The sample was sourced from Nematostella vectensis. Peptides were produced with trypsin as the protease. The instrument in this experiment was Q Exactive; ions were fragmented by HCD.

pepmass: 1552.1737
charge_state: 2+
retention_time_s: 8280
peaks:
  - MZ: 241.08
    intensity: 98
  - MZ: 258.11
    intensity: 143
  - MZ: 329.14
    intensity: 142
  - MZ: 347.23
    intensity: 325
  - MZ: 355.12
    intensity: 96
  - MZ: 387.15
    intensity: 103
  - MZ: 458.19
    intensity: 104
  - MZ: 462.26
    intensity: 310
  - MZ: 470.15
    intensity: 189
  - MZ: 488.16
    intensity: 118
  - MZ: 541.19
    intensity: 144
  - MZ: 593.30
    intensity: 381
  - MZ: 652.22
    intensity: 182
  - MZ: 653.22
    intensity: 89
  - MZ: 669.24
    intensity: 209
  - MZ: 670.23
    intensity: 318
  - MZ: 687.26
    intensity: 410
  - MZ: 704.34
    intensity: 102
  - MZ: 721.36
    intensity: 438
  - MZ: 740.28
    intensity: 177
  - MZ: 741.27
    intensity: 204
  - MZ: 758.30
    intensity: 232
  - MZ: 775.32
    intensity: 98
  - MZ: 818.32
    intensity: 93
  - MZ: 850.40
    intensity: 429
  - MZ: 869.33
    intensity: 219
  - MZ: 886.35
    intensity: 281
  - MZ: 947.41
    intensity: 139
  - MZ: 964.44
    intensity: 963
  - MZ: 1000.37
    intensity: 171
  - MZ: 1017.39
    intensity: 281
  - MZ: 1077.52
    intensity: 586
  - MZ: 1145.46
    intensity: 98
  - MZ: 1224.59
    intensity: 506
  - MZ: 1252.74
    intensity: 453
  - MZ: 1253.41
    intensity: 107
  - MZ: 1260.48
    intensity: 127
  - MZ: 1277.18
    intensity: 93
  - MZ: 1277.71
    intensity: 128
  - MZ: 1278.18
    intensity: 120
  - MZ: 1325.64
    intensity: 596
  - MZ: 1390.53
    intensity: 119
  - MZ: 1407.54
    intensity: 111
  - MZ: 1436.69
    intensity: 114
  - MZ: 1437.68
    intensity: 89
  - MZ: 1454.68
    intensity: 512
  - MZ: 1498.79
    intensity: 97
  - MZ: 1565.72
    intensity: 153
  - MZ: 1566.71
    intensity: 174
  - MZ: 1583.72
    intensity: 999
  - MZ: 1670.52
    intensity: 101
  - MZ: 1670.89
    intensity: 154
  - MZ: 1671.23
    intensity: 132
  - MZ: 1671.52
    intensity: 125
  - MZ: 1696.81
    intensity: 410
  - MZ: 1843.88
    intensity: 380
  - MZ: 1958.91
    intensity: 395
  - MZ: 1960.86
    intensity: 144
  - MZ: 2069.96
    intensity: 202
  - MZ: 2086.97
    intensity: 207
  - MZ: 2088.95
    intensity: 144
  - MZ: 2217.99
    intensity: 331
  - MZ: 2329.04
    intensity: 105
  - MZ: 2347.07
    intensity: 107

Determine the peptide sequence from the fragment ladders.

Taking the precursor at m/z 1552.1737 with its charge of 2+, we get a neutral mass of 3102.333 Da.

y-ion ladder, read starting at the C-terminus, from H2O plus a proton (19.018):
y ion 347.23: +328.21 = a gap, not read here
y ion 462.26: +115.03 = D
y ion 593.30: +131.04 = M
y ion 721.36: +128.06 = Q
y ion 850.40: +129.04 = E
y ion 964.44: +114.04 = N
y ion 1077.52: +113.08 = L/I
y ion 1224.59: +147.07 = F
y ion 1325.64: +101.05 = T
y ion 1454.68: +129.04 = E
y ion 1583.72: +129.04 = E
y ion 1696.81: +113.09 = L/I
y ion 1843.88: +147.07 = F
y ion 1958.91: +115.03 = D
y ion 2086.97: +128.06 = Q
y ion 2217.99: +131.02 = M
Gap between the last y ion and the whole peptide (MH+): 885.35 = a gap, not read here

b ions read from the N-terminal end; the starting point is a proton (1.007):
b ion 329.14: +328.13 = a gap, not read here
b ion 458.19: +129.05 = E
b ion 687.26: +229.07 = possibly D + N (order not shown)
b ion 758.30: +71.04 = A
b ion 886.35: +128.05 = Q
b ion 1017.39: +131.04 = M
b ion 1260.48: +243.09 = possibly D + Q, or E + N, or G + W (order not shown)
b ion 1407.54: +147.06 = F

These steps get as far as {328.13}E{229.07}AQMQDFLEETFLNEQMD{328.21}, leaving the gaps open. L = Leu or Ile.

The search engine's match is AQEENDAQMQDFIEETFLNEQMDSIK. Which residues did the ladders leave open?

- AQE: calculated 328.138, observed 328.13
- ND: calculated 229.070, observed 229.07
- SIK: calculated 328.211, observed 328.21
Total: 3102.343 Da calculated, 3102.333 Da from the precursor.

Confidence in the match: confident, 99%
Explained peaks: internal QE = 258.11 | b3 = 329.14 | y3 = 347.23 | internal QEE = 387.15 | b4 = 458.19 | y4 = 462.26 | internal EEND = 488.16 | y5 = 593.30 | b6-H2O = 669.24 | b6-NH3 = 670.23 | b6 = 687.26 | y6 = 721.36 | b7-H2O = 740.28 | b7-NH3 = 741.27 | b7 = 758.30 | y7 = 850.40 | b8-NH3 = 869.33 | b8 = 886.35 | y8-NH3 = 947.41 | y8 = 964.44 | b9-NH3 = 1000.37 | b9 = 1017.39 | y9 = 1077.52 | y10 = 1224.59 | b11 = 1260.48 | y11 = 1325.64 | b12-NH3 = 1390.53 | b12 = 1407.54 | y12 = 1454.68 | y13-H2O = 1565.72 | y13-NH3 = 1566.71 | y13 = 1583.72 | y14 = 1696.81 | y15 = 1843.88 | y16 = 1958.91 | y17 = 2086.97 | y18 = 2217.99 | y19-NH3 = 2329.04